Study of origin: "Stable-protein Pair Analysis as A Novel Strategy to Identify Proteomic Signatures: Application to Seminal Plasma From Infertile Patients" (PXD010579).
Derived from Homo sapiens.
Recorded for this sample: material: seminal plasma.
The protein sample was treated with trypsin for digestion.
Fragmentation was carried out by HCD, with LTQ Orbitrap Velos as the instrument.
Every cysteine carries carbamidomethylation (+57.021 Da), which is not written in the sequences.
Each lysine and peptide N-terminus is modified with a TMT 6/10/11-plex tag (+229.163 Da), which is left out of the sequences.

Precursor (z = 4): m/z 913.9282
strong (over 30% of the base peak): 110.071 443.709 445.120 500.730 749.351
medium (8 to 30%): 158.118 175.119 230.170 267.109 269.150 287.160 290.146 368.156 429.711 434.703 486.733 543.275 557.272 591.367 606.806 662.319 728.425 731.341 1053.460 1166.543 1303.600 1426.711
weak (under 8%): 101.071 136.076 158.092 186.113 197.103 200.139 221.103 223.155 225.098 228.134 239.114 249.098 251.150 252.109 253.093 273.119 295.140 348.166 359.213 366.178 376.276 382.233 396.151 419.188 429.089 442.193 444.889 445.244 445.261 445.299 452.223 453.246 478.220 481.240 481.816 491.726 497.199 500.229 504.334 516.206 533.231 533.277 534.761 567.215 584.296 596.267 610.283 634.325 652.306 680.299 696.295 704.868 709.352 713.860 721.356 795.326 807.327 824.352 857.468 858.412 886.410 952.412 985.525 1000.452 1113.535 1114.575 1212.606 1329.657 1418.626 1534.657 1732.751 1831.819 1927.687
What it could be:
  ESSESHNIVITEHEVAQDDHLTQQYNEDR [99%]
PTMs: only the fixed ones
Molecular formula: C149[13C]4H235N44[15N]O59
Monoisotopic mass: 3651.6876 Da
Precursor mass error: -1.1 ppm
Bonds covered: 21 of 28
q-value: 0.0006
Precursor neutral mass: 3651.684 Da
Marked peaks:
101.071 → Imm-Q
110.071 → Imm-H
136.076 → Imm-Y
158.092 → y1-17
175.119 → y1
197.103 → int(SH-28)
200.139 → int(NI-28)
223.155 → int(HL-28)
225.098 → int(SH)
228.134 → int(NI)
230.170 → tag ion
239.114 → int(EH-28)
249.098 → int(EH-18)
251.150 → int(HL)
252.109 → int(HN)
253.093 → int(DH)
267.109 → int(EH)
273.119 → y2-17
290.146 → y2
348.166 → int(HEV-18)
359.213 → b1
366.178 → int(HEV)
368.156 → int(TEH)
396.151 → int(EHE)
419.188 → y3
434.703 → b6-18^2
443.709 → b6^2
452.223 → int(SHNI)
481.240 → int(ITEH)
491.726 → b7-18^2
497.199 → int(TEHE)
500.730 → b7^2
516.206 → y4-17
533.231 → y4
533.277 → b3
557.272 → b8^2
606.806 → b9^2
634.325 → a4
652.306 → y10^2
662.319 → b4
696.295 → y5
704.868 → b11-18^2
721.356 → a5
731.341 → b5-18
749.351 → b5
807.327 → y6-17
824.352 → y6
858.412 → a6
886.410 → b6
952.412 → y7
1000.452 → b7
1053.460 → y8
1113.535 → b8
1166.543 → y9
1212.606 → b9
1303.600 → y10
1418.626 → y11
1732.751 → y14
1831.819 → y15